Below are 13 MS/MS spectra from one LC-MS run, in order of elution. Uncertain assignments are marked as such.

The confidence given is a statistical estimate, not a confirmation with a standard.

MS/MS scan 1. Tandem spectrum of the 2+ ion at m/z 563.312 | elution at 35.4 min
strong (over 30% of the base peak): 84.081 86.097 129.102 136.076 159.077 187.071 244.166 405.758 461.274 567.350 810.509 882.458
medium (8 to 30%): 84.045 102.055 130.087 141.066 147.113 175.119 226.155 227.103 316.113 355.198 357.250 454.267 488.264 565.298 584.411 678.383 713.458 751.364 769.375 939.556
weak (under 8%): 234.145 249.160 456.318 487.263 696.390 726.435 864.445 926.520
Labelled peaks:
84.05	immonium E-H2O
84.08	immonium K-NH3
86.10	immonium L/I
102.06	immonium E
129.10	y1-H2O
130.09	y1-NH3
147.11	y1
159.08	a2
187.07	b2
226.16	y2-H2O
227.10	EP internal
244.17	y2
316.11	b3
355.20	PEK internal
357.25	y3
405.76	y7^2
454.27	PEKV internal
456.32	y4
461.27	y8-H2O^2
567.35	PEKVL internal
584.41	y5
713.46	y6
751.36	b7-H2O
769.38	b7
810.51	y7
864.45	b8-H2O
882.46	b8
939.56	y8
Best candidate: GEEPEKVLPK - very strong, 99%

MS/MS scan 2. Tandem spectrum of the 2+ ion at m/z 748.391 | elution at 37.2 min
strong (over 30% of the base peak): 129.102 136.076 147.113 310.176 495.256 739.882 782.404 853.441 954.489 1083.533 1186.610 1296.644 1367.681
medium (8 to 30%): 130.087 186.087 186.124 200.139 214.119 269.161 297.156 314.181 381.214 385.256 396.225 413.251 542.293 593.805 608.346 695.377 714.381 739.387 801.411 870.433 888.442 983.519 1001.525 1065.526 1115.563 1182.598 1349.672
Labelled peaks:
129.10	y1-H2O
130.09	y1-NH3
136.08	immonium Y
147.11	y1
186.09	AN internal
186.12	NV-CO internal
200.14	b2
214.12	NV internal
297.16	b3-NH3
310.18	y2
314.18	b3
381.21	y3
385.26	a4
396.23	b4-NH3
413.25	b4
495.26	y4
542.29	b5
593.81	b12^2
608.35	y5
695.38	y6
714.38	b7
739.39	precursor-H2O^2
739.88	precursor-NH3^2
782.40	y7
801.41	b8
853.44	y8
870.43	b9-H2O
888.44	b9
954.49	y9
983.52	b10-H2O
1001.53	b10
1065.53	y10-H2O
1083.53	y10
1115.56	b11
1182.60	y11
1186.61	b12
1296.64	y12
1349.67	b13
1367.68	y13
Best candidate: KANVETASSINAYK - very strong, 99%

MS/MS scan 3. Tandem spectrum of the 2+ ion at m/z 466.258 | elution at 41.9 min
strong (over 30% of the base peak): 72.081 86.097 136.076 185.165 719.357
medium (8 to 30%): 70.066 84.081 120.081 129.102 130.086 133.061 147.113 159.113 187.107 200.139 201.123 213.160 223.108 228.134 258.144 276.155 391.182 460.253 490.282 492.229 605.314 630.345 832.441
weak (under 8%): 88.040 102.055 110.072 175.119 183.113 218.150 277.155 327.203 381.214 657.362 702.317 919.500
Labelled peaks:
72.08	immonium V
84.08	immonium K-NH3
86.10	immonium L/I
88.04	immonium D
102.06	immonium E
129.10	y1-H2O
130.09	y1-NH3
147.11	y1
185.17	a2
200.14	LN-CO internal
213.16	b2
228.13	LN internal
258.14	y2-H2O
276.16	y2
327.20	b3
391.18	y3
492.23	y4
605.31	y5
719.36	y6
832.44	y7
Best candidate: VLNITDEK - very strong, 99%

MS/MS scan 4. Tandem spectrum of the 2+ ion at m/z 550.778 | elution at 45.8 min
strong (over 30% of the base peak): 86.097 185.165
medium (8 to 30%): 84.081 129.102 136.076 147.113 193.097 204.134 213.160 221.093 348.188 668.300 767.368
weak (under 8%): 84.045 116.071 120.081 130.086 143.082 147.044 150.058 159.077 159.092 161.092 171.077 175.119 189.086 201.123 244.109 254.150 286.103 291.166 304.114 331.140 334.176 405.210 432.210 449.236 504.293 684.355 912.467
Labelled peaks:
84.08	immonium K-NH3
86.10	immonium L/I
120.08	immonium F
129.10	y1-H2O
130.09	y1-NH3
147.11	y1
161.09	a2
171.08	b2-H2O
189.09	b2
286.10	b3-H2O
304.11	b3
684.36	y6
912.47	y8
Best candidate: STDIFTTTSK - strong, 90%

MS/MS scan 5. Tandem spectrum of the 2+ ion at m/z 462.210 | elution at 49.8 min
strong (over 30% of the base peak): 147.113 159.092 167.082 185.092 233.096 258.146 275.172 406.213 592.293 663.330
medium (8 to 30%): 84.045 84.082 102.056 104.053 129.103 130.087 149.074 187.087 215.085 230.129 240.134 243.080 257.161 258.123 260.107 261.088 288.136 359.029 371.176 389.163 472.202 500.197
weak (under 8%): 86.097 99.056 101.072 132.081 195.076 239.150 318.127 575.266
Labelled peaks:
84.05	immonium E-H2O
84.08	immonium K-NH3
101.07	immonium Q
102.06	a1
104.05	immonium M
129.10	y1-H2O
130.09	y1-NH3
147.11	y1
159.09	immonium W
230.13	AW-CO internal
233.10	a2
243.08	b2-H2O
257.16	y2-H2O
258.12	AW internal
258.15	y2-NH3
260.11	MQ internal
261.09	b2
275.17	y2
288.14	y4-NH3^2
318.13	WM internal
389.16	MAW internal
406.21	y3
500.20	b4-H2O
575.27	y4-NH3
592.29	y4
663.33	y5
Best candidate: EMAWMQK - very strong, 99%

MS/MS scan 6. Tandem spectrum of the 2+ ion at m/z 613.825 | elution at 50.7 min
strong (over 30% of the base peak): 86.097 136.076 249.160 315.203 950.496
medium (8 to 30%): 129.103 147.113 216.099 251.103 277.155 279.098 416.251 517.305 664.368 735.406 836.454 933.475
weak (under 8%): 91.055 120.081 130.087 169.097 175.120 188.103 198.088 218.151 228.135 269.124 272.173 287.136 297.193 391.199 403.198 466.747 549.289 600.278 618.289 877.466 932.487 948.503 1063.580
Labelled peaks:
86.10	immonium L/I
120.08	immonium F
129.10	y1-H2O
130.09	y1-NH3
136.08	immonium Y
147.11	y1
169.10	PA internal
188.10	NT-CO internal
198.09	NT-H2O internal
216.10	NT internal
218.15	y2
228.14	IN internal
249.16	a2
269.12	NTA-H2O internal
277.16	b2
287.14	NTA internal
297.19	y3-H2O
315.20	y3
391.20	b3
416.25	y4
466.75	y9-H2O^2
664.37	y6
735.41	y7
836.45	y8
932.49	y9-H2O
933.48	y9-NH3
950.50	y9
1063.58	y10
Best candidate: YINTAFTTPAK - very strong, 99%

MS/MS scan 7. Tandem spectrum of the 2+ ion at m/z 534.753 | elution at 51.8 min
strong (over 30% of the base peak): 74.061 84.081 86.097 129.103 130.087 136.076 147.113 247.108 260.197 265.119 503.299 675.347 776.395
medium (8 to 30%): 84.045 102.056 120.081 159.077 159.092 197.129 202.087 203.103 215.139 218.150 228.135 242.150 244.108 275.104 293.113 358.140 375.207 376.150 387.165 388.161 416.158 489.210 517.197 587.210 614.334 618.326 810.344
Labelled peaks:
74.06	immonium T
84.05	immonium E-H2O
84.08	immonium K-NH3
86.10	immonium L/I
102.06	a1
129.10	y1-H2O
130.09	y1-NH3
136.08	immonium Y
147.11	y1
159.08	TG internal
159.09	immonium W
244.11	GW internal
260.20	y2
265.12	a2
275.10	b2-H2O
293.11	b2
376.15	b3-H2O
416.16	GDGW internal
503.30	y4
618.33	y5
675.35	y6
776.40	y7
Best candidate: EYTGDGWIK - very strong, 99%

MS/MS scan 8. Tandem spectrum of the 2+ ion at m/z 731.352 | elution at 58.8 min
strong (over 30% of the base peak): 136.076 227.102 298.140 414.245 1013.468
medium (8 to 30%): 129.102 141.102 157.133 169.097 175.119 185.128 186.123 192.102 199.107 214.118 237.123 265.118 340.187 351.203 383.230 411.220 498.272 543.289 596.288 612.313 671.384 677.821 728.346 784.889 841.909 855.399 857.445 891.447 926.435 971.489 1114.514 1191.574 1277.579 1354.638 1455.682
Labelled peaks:
129.10	y1-H2O
136.08	immonium Y
157.13	a2
185.13	b2
351.20	y3
498.27	y4
612.31	y5
855.40	y7
926.44	y8
1013.47	y9
1114.51	y10
1277.58	y11
Best candidate: LAYTSANENFGFK - very strong, 99%
Probable second peptide in the scan: APEIVNLTYGYNGEKEPAAR, charge 3, m/z 731.37; its peaks: b2 169.10, y1 175.12, b3 298.14, y4 414.25, y5 543.29, y6 671.38, y8 857.45, y9 971.49, y11 1191.57, y12 1354.64, y13 1455.68

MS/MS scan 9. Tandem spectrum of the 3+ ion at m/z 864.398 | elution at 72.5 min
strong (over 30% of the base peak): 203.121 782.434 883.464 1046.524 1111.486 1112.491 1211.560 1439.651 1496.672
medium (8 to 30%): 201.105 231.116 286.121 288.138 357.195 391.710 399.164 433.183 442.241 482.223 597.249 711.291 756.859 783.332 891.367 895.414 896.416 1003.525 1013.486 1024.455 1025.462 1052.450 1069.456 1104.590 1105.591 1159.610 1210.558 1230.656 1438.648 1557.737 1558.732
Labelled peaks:
391.71	y8^2
442.24	y4
883.46	y9
1046.52	y10
1069.46	b9
1159.61	y11
1230.66	y12
Best candidate: QLEDNPWDAYEAIYTPGSVHTGK - strong, 90%

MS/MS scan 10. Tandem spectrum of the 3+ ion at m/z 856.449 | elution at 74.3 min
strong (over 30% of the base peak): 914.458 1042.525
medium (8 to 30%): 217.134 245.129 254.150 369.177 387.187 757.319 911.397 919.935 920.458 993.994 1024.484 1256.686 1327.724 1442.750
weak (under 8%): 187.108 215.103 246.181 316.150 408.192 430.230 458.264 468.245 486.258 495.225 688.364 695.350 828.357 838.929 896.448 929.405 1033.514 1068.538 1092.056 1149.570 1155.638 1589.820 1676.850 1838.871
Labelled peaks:
316.15	y3-NH3
430.23	y4
486.26	y10-NH3^2
688.36	b12^2
896.45	y17^2
1068.54	b9
Best candidate: VPIHDLTEYPIPFGSTVATVPDAK - weak, 60%
Probable second peptide in the scan: ATVDVPFYSFDATIKPENVNDVK, charge 3, m/z 857.10; its peaks: y2 246.18, b4 387.19, y8 914.46, y10 1155.64, y11 1256.69, y12 1327.72, y13 1442.75, y14 1589.82, y15 1676.85

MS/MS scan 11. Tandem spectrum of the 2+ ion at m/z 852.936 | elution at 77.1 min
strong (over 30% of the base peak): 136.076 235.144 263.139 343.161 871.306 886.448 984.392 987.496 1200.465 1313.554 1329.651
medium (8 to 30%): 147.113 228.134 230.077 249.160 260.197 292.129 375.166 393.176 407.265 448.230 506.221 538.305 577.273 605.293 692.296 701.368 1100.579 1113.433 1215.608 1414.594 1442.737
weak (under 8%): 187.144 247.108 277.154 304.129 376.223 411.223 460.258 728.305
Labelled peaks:
136.08	immonium Y
147.11	y1
228.13	LN internal
230.08	ND internal
235.14	a2
249.16	YL-CO internal
260.20	y2
263.14	b2
277.15	YL internal
292.13	QY internal
343.16	LND internal
376.22	b3
407.27	y3
506.22	YLND internal
538.31	y4
605.29	b5
701.37	y5
886.45	y7
987.50	y8
1100.58	y9
1215.61	y10
1329.65	y11
1442.74	y12
Best candidate: VYLNDITGQYMFIK - very strong, 99%

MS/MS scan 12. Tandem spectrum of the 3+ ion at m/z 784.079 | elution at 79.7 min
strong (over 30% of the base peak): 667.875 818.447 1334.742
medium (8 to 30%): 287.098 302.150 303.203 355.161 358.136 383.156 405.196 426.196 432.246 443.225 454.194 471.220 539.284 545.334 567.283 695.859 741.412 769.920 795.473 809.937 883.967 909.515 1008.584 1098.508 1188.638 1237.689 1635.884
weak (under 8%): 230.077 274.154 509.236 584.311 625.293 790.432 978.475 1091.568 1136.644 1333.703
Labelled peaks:
230.08	ND internal
287.10	GND internal
302.15	PGF internal
303.20	y3
358.14	b4
432.25	y4
443.23	a5
454.19	b5-NH3
471.22	b5
545.33	y5
567.28	b6-NH3
667.88	y12^2
741.41	y13^2
769.92	y14^2
795.47	y7
809.94	y15-NH3^2
818.45	y15^2
883.97	y16^2
909.52	y8
1008.58	y9
1136.64	y10
1237.69	y11
1334.74	y12
1635.88	y15
Best candidate: AGNDLLMPGFPTQVNHIIEGVK - very strong, 99%

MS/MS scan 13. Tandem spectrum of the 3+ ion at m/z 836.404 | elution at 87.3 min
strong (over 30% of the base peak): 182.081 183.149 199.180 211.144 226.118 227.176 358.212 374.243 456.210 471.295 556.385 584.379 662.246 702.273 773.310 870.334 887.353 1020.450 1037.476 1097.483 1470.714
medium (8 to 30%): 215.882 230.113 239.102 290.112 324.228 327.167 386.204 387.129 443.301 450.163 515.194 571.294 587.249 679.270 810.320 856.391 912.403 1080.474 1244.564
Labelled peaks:
182.08	y1
199.18	a2
227.18	b2
239.10	y2
327.17	PQT internal
358.21	LFP internal
374.24	b3
443.30	a4
450.16	y4-NH3
456.21	PQTE internal
471.30	b4
556.39	a5
584.38	b5
587.25	PQTEM internal
679.27	y6-NH3
702.27	PQTEMD internal
1020.45	y9-NH3
1037.48	y9
1470.71	b13
Best candidate: LLFPIPQTEMDANPLMTQNNGY - strong, 90%

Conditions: Sampled organism(s): Segatella baroniae B14. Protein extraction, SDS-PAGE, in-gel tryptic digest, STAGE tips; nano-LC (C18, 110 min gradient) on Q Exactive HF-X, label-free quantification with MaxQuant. The sample: strain: B14; material: cells; medium: M2-B. The digesting enzyme was trypsin. MS2 fragmentation method: HCD.